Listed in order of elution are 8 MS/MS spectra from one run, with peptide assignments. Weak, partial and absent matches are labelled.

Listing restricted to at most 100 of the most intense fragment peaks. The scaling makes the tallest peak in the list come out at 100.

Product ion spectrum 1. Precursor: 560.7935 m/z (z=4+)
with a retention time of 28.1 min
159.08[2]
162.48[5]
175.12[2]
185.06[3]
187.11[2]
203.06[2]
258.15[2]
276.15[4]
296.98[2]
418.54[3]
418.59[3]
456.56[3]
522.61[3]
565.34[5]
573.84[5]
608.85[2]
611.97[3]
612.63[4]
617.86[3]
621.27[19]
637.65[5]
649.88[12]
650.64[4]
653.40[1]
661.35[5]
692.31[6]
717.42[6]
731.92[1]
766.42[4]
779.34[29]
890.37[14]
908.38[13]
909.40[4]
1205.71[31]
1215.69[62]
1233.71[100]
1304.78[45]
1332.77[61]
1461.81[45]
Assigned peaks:
276.15: y2
621.27: y5
692.31: y6
779.34: y7
908.38: y8
573.84: b11++
1233.71: b12
1332.77: b13
1461.81: b14
258.15: y2-H2O
890.37: y8-H2O
1215.69: b12-H2O
766.42: b15-NH3++
1205.71: a12
1304.78: a13
159.08: internal-AS
187.11: internal-SV
First choice: IARPIRPSPASSVESATDEEK
Conf.: 0.90
Backbone bonds with an ion: 7 of 20; Residues whose order the peaks leave open: I1-S11, T17-E19, E20-K21

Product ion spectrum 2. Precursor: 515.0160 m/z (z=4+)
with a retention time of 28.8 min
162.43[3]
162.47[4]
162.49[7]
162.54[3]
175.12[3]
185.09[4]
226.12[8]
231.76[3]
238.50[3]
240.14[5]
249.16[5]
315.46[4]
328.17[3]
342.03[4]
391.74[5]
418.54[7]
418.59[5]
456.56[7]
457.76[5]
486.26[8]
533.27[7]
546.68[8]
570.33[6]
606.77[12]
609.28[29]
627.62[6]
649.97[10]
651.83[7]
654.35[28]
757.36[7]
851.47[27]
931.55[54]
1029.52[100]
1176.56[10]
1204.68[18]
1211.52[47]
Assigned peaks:
175.12: y1
651.83: y11++
486.26: b4
654.35: b6
851.47: y8-H3PO4
1204.68: y11-H3PO4
First choice: KVEEPATPQKPAS[Phospho]PQLTR
Conf.: 0.90
Backbone bonds with an ion: 4 of 17; From protein: Coronin (LOC113075132, A0A6P6N3L4); Position in protein: 1132-1149; Residues whose order the peaks leave open: K1-E4, P5-A6, P8-T17

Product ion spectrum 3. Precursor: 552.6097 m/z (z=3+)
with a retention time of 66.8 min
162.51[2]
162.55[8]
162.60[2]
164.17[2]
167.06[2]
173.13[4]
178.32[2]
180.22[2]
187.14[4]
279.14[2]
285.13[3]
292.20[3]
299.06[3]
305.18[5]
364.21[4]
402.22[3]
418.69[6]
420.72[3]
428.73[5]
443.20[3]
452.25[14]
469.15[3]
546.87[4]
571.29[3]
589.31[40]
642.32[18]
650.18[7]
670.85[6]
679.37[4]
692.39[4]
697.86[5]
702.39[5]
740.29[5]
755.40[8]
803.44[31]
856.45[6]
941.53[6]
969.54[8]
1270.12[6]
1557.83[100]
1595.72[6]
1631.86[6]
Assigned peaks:
305.18: y3
452.25: y4
589.31: y5
702.39: y6
803.44: y7
402.22: y7++
740.29: b6
571.29: y5-H2O
679.37: y12-H3PO4++
642.32: b6-H3PO4
755.40: b7-H3PO4
856.45: b8-H3PO4
428.73: b8-H3PO4++
969.54: b9-H3PO4
670.85: b12-H3PO4++
173.13: a2
285.13: internal-HF
443.20: internal-HFSA
First choice: SIS[Phospho]RDTITIHFSAK
Conf.: 0.70
Alternatives: SISRDT[Phospho]ITIHFSAK (0.20); S[Phospho]ISRDTITIHFSAK (0.10)
The doubt is over which residue is modified.

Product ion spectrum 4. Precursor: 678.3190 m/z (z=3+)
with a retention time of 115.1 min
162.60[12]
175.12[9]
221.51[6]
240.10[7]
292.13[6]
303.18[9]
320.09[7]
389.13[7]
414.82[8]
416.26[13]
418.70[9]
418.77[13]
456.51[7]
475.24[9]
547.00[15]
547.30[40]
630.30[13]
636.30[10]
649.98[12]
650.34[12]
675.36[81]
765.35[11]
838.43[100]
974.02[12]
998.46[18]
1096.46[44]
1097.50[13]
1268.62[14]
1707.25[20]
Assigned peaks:
175.12: y1
303.18: y2
416.26: y3
547.30: y4
675.36: y5
838.43: y6
765.35: b6
1096.46: b9
292.13: internal-YQ
First choice: KLS[Phospho]NIEESDVYQMLQR
Conf.: 0.95
Backbone bonds with an ion: 8 of 15; From protein: PDZ and LIM domain protein 3 (pdlim3a, A0A6P6PUP3); Position in protein: 176-191; Residues whose order the peaks leave open: K1-E6, E7-D9

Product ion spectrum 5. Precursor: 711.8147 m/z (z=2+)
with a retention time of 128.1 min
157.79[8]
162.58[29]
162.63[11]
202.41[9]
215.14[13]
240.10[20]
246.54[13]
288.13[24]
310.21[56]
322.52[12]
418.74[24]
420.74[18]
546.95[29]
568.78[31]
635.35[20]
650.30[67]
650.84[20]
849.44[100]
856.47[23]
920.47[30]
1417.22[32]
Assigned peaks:
635.35: y5
849.44: y7
920.47: y8
568.78: y10-H3PO4++
First choice: STS[Phospho]FADVM[Oxidation]DILK
Conf.: 0.55
Alternatives: S[Phospho]TSFADVM[Oxidation]DILK (0.20); ST[Phospho]SFADVM[Oxidation]DILK (0.15)
The doubt is over which residue is modified.

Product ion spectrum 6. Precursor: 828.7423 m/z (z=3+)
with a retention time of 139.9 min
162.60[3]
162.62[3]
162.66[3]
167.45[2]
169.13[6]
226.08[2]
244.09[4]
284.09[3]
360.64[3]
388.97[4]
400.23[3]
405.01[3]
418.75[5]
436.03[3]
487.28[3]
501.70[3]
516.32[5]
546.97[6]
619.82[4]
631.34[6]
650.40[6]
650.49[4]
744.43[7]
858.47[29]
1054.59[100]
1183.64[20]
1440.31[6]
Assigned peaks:
516.32: y4
631.34: y5
744.43: y6
858.47: y7
1054.59: y9
1183.64: y10
244.09: b3-H3PO4
First choice: SSS[Phospho]APNVHINTIEPVNIDDLIR
Conf.: 0.35
Alternatives: S[Phospho]SSAPNVHINTIEPVNIDDLIR (0.20); SS[Phospho]SAPNVHINTIEPVNIDDLIR (0.20); SSSAPNVHINT[Phospho]IEPVNIDDLIR (0.15)
The doubt is over which residue is modified.

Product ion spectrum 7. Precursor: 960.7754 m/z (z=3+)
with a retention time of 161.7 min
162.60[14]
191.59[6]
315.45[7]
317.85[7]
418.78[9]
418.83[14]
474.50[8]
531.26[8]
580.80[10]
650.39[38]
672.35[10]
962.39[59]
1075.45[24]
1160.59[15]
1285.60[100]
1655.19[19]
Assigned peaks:
962.39: y8
1075.45: y9
1285.60: y11
531.26: b9++
1160.59: b10
580.80: b10++
First choice: DGRDYIIEVVGC[Carbamidomethyl]SMPLIGDQQDEDR
Conf.: 0.60

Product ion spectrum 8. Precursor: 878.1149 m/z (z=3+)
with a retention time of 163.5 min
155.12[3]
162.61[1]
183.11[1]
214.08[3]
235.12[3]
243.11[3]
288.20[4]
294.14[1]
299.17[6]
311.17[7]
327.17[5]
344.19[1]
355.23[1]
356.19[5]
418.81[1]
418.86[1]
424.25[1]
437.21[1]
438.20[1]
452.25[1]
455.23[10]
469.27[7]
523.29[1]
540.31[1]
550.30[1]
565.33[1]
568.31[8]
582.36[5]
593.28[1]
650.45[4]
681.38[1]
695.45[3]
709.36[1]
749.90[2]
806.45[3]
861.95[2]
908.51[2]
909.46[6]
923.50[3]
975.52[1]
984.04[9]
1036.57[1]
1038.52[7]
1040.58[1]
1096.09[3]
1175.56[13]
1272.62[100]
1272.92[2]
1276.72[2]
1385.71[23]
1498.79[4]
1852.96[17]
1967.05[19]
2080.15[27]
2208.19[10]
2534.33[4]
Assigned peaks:
288.20: y2
709.36: y5
909.46: y7
1038.52: y8
1175.56: y9
1272.62: y10
1385.71: y11
1498.79: y12
749.90: y12++
806.45: y13++
1967.05: y16
984.04: y16++
2080.15: y17
1040.58: y17++
2208.19: y18
861.95: y14-NH3++
975.52: y16-NH3++
1096.09: y18-NH3++
214.08: b3-H3PO4
327.17: b4-H3PO4
455.23: b5-H3PO4
568.31: b6-H3PO4
681.38: b7-H3PO4
923.50: b9-H3PO4
1036.57: b10-H3PO4
235.12: internal-PH
243.11: internal-NQ
355.23: internal-LQI
356.19: internal-LNQ
469.27: internal-QILN
First choice: SGS[Phospho]LQILNQLLLPHETVYEEIR
Conf.: 0.65
Alternatives: S[Phospho]GSLQILNQLLLPHETVYEEIR (0.35)
The doubt is over which residue is modified.
From protein: Methylthioribose-1-phosphate isomerase (mri1, A0A6P6KEN0); Position in protein: 10-31

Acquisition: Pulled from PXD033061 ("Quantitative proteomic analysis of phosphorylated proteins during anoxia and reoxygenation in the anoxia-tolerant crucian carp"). This sample is of Carassius carassius origin. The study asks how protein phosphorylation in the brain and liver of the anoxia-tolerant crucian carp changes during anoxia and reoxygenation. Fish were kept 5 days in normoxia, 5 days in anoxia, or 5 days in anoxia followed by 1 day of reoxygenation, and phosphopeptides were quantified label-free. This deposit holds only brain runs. Recorded for this sample: material: brain; extract: phosphopeptides (TiO2 enrichment). The peptides come from proteins digested with trypsin. Instrument = Q Exactive.